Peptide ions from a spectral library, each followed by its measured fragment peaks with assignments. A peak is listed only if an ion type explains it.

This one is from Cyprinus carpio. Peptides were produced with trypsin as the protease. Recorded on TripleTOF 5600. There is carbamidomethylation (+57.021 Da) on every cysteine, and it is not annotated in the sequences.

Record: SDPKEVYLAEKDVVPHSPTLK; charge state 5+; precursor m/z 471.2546
129.104	80	y1-H2O
136.076	28	Imm-Y
147.112	19	y1
260.199	21	y2
355.197	24	int. PKE
361.242	15	y3
390.225	28	y7++
458.296	31	y4
539.246	15	b5-H2O
545.333	60	y5
557.256	21	b5
642.349	13	y17+++
682.397	11	y6
761.434	24	y7-H2O
779.438	100	y7
819.391	9	b7
878.516	9	y8
1203.651	6	y11-NH3
Estimated probability: 99%

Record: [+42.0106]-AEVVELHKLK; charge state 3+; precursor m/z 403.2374
114.054	36	b1
130.086	13	y1-NH3
243.097	18	b2
260.197	22	y2
433.779	100	y7++
483.306	32	y8++
525.358	22	y4
538.831	32	y9-H2O++
547.833	18	y9++
638.443	27	y5
750.461	9	y6-NH3
767.472	68	y6
866.546	55	y7
Estimated probability: 99%

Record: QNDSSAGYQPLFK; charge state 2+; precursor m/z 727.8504
136.076	11	Imm-Y
225.100	11	b2-H2O
294.183	22	y2
341.110	28	b3-NH3
358.211	22	int. PLF
504.320	100	y4
615.357	16	y5-NH3
643.240	16	b7-NH3
718.839	33	prec-H2O++
805.296	27	b8-H2O
923.501	60	y8
1010.527	22	y9
1143.527	11	b11-H2O
1212.577	16	y11
1326.649	21	y12
Estimated probability: 99%

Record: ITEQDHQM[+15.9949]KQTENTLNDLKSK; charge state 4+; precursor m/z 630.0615
187.145	33	a2
216.131	8	y2-H2O
230.076	14	int. ND
234.148	28	y2
242.189	8	int. LK
343.162	19	int. LND
362.237	15	y3
475.321	39	y4
590.348	19	y5
687.356	10	y6-NH3
704.397	100	y6
725.364	11	y18+++
817.484	24	y7
850.864	11	b14++
918.533	14	y8
999.424	8	b8
1144.579	8	y10-NH3
1255.573	5	b10
1372.697	9	y12-H2O
2303.100	19	y19
2404.148	32	y20
Estimated probability: 99%